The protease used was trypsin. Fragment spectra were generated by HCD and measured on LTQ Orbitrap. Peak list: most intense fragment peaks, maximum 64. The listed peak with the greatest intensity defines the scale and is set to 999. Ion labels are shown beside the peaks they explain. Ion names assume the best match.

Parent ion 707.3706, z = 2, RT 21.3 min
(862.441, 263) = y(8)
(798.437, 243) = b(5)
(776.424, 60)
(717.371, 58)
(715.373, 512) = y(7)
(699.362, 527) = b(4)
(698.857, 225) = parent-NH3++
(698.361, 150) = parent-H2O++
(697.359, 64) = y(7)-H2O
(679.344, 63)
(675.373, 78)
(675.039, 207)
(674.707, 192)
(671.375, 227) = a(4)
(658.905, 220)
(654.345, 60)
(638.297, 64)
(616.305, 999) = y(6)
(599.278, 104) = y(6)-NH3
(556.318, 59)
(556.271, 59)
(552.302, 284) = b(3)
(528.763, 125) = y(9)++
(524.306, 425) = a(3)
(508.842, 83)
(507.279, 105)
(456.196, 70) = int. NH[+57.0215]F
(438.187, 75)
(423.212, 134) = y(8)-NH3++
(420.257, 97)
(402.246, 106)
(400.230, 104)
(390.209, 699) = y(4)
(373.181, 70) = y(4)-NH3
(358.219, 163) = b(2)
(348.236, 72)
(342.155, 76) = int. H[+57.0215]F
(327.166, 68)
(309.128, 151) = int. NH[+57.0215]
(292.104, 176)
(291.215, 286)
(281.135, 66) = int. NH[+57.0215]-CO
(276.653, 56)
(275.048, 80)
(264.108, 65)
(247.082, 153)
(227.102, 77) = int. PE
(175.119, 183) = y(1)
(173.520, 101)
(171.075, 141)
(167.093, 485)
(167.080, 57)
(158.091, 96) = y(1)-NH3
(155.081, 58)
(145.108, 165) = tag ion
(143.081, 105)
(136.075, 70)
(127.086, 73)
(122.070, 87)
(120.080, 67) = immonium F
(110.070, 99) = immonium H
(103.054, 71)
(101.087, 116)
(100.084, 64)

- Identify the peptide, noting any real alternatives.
  [+144.1021]-VNH[+57.0215]FVPEAGSR
Probability: 0.90
Close rivals: none

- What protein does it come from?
  Collagen alpha-3(VI) chain (COL6A3, P12111), residues 1728 to 1738.